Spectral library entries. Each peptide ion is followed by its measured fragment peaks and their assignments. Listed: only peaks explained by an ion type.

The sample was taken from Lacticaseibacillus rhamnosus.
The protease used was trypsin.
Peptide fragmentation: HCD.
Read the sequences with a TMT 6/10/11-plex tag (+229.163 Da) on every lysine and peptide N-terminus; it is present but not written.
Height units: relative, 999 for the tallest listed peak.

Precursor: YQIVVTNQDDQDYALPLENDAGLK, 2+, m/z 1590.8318
230.1705 543 cleaved tag
365.2399 71 a1
376.2758 435 y1
393.2336 248 b1
489.3602 82 y2
521.2928 581 b2
546.3805 271 y3
606.3820 196 a3
617.4186 705 y4
634.3761 637 b3
732.4427 188 y5
733.4465 886 b4
832.5145 540 b5
846.4896 208 y6
933.5615 202 b6
975.5345 180 y7
1047.6039 114 b7
1168.6500 72 y9-17
1175.6725 69 b8
1185.6676 888 y9
1186.6711 999 y9 iso1
1290.6852 70 b9
1291.6938 92 b9 iso1
1298.7526 144 y10
1299.7546 164 y10 iso1
1369.7853 110 y11
1405.7080 213 b10
1532.8539 134 y12
1533.8513 206 y12 iso1
1582.3217 70 precursor-17^2
1582.8239 251 precursor-17^2 iso1
1648.8114 172 b12
1882.9136 101 b14
1883.9109 168 b14 iso1
1995.9755 73 b15
Probability: 0.99

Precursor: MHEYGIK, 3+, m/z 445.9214
110.0712 431 H immonium
136.0756 720 Y immonium
230.1699 401 cleaved tag
249.6380 412 b2^2
314.1591 526 b3^2
333.2165 90 a1
361.2105 565 b1
376.2755 961 y1
395.6908 70 b4^2
424.2023 144 b5^2
439.9179 82 precursor-18^3
470.2743 242 a2
489.3606 200 y2
498.2686 821 b2
546.3814 999 y3
599.3165 130 a3
627.3135 362 b3
709.4454 410 y4
838.4895 68 y5
847.3951 60 b5
Probability: 0.99

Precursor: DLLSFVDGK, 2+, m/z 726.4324
230.1705 418 cleaved tag
345.1975 420 b1
376.2756 67 y1
430.2867 92 a2
433.2975 999 y2
458.2815 393 b2
548.3257 205 y3
571.3655 282 b3
647.3913 164 y4
658.3972 251 b4
717.4271 147 precursor-18^2
777.4697 103 a5
787.4539 68 b5-18
794.4620 171 y5
805.4658 180 b5
881.4927 443 y6
904.5349 141 b6
994.5777 172 y7
1019.5598 463 b7
1107.6631 125 y8
Probability: 0.99

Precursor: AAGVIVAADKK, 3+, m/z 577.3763
230.1701 735 cleaved tag
301.2078 242 b1
367.2703 999 y2^2
424.7859 213 y3^2
495.8197 294 y5^2
528.3345 373 b4
641.4188 378 b5
715.4628 376 y10^2
990.6383 208 y5
997.5810 358 b9
Probability: 0.99